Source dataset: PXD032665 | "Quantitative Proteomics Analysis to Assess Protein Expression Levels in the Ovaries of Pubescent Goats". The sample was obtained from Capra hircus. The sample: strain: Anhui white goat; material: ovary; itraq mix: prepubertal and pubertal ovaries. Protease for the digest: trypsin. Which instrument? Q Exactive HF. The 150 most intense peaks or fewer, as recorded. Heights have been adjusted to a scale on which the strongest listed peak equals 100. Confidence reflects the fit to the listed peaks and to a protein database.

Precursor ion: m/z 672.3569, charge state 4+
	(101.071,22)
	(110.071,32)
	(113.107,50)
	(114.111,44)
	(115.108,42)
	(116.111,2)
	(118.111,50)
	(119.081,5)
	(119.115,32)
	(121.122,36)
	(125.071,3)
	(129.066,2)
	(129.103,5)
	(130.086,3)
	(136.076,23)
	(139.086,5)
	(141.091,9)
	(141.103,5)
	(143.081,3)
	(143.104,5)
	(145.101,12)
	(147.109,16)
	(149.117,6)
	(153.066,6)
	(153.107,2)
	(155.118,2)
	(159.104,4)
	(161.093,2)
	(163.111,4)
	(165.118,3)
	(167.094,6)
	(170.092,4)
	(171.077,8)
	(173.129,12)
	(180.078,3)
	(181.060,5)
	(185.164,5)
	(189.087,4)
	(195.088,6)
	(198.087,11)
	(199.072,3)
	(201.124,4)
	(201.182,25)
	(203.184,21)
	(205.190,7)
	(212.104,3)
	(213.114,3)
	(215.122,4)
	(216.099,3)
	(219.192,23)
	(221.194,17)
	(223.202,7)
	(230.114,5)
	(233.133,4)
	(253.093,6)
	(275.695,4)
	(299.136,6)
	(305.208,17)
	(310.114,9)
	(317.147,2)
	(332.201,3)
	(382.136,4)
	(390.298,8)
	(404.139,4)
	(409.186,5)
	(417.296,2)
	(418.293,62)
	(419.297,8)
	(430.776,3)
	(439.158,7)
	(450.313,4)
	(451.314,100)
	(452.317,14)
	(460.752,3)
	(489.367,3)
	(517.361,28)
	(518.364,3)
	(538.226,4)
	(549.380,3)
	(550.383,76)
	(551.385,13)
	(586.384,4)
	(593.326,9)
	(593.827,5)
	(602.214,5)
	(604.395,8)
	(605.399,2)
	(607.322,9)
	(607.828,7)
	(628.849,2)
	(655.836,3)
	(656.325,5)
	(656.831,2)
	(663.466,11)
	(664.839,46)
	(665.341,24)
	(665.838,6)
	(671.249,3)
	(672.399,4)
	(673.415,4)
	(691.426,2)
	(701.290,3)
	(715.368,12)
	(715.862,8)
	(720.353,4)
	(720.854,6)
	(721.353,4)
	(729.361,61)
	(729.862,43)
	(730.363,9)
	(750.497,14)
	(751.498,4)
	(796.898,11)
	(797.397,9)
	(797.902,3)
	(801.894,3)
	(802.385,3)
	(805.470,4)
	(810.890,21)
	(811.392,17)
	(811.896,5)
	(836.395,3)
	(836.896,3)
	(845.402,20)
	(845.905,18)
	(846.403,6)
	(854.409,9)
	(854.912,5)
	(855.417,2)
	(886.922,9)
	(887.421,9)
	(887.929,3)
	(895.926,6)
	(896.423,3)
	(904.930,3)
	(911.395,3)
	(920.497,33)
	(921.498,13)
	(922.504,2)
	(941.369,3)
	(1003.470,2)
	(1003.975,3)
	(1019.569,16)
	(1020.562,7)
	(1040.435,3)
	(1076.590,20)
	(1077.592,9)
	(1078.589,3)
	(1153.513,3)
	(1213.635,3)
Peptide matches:
  [iTRAQ8plex]-IVSSNDVGHDEYSTQSLVK[iTRAQ8plex]	secure
Mods: an iTRAQ 8-plex tag on the N-terminus and an iTRAQ 8-plex tag on K19 | Monoisotopic mass: 2685.4071 Da | Precursor mass error: -3.2 ppm | Matched intensity: 78% | Backbone bonds with an ion: 18 of 18 | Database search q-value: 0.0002 | From protein: Spectrin beta chain (SPTBN1, A0A8C2XT25) | Taxon: Capra hircus | Precursor neutral mass: 2685.398 Da | Residues whose order the peaks leave open: none
Explained peaks: y1 451.314, y2 550.383, b1 418.293, b11^2 729.361, reporter ion 113.107, reporter ion 118.111, b10^2 664.839, reporter ion 114.111, b11^2 isotope 729.862, reporter ion 115.108, reporter ion 121.122, b6 920.497, reporter ion 119.115, imm(H) 110.071, b2 517.361, b10^2 isotope 665.341, imm(Y) 136.076, imm(Q) 101.071, b12^2 810.890, b8 1076.590, b13-H2O^2 845.402, b13-H2O^2 isotope 845.905, b12^2 isotope 811.392, b7 1019.569, y4 750.497, y1 isotope 452.317, b6 isotope 921.498, y2 isotope 551.385, int(SL-CO) 173.129, y11-H2O^2 796.898, int(QS-H2O) 198.087, y3 663.466, b13^2 854.409, y11-H2O^2 isotope 797.397, b9^2 607.322, b8 isotope 1077.592, int(GHD) 310.114, b11^2 2nd isotope 730.363, b1 isotope 419.297, b3 604.395, int(ST-H2O) 171.077, a1 390.298, int(GHDE) 439.158, b9^2 isotope 607.828, int(STQ-H2O) 299.136, int(HD) 253.093, b13-H2O^2 2nd isotope 846.403, b14-H2O^2 895.926, b11-NH3^2 720.854, b10^2 2nd isotope 665.838, int(GH-CO) 167.094, int(GH) 195.088, int(TQ) 230.114, b12^2 2nd isotope 811.896, b13^2 isotope 854.912, b10-NH3^2 656.325, y4 isotope 751.498, y2^2 275.695, int(SL) 201.124, int(ST) 189.087, b3-H2O 586.384, int(HDE) 382.136, b5 805.470, b11-NH3^2 isotope 721.353, int(SSND) 404.139, b11-H2O^2 720.353, b2 isotope 518.364, b16-NH3^2 1003.975, int(QS) 216.099, b14-H2O^2 isotope 896.423, int(TQ-H2O) 212.104, b12-H2O^2 801.894, y11-H2O^2 2nd isotope 797.902, b10-H2O^2 655.836, b12-NH3^2 802.385, b14^2 904.930, b8 2nd isotope 1078.589, y5-H2O^2 430.776, a2 489.367, b9 1213.635, int(STQ) 317.147, b4 691.426, reporter ion 116.111, int(ST-CO) 161.093, b10-NH3^2 isotope 656.831, b16-H2O^2 1003.470, b13^2 2nd isotope 855.417, b6 2nd isotope 922.504, b3 isotope 605.399